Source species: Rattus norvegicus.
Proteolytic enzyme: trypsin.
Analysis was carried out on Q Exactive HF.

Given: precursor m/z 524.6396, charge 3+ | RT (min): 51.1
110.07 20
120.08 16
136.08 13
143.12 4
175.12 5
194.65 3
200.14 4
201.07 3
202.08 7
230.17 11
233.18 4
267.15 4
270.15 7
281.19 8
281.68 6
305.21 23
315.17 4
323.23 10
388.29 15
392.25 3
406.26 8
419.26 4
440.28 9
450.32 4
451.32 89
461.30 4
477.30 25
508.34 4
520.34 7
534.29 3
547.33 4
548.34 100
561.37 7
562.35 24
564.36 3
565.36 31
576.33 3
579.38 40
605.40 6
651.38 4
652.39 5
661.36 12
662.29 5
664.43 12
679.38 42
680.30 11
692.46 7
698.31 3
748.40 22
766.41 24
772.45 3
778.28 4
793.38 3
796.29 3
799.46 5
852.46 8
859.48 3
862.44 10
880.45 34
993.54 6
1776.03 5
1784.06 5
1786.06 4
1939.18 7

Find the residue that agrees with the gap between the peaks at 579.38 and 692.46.
Between the peaks lies a gap of 113.08, matching leucine or isoleucine (L/I), for which the residue mass is 113.08.

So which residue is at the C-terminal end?
That is lysine (K).

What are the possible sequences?
1. [TMTpro]-TAAMSNLQK[TMTpro] (0.99)

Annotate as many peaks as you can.
int(SN) (202.08), y2-NH3 2+ (281.68), intact tag (305.21), int(SNL) (315.17), b1 (406.26), y1 (451.32), b2 (477.30), a3 (520.34), b3 (548.34), y2-H2O (561.37), y2-NH3 (562.35), y2 (579.38), a4 (651.38), b4 (679.38), y3 (692.46), b5-H2O (748.40), b5 (766.41), a6 (852.46), b6-H2O (862.44), b6 (880.45), b7 (993.54)

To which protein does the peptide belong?
Fibroblast growth factor receptor substrate 2 (Frs2, A0A8I6A9E6), residues 488 to 496.

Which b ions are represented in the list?
b1, b2, b3, b4, b5, b6 and b7.

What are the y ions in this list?
y1, y2 and y3.

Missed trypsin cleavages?
Missed sites: 0.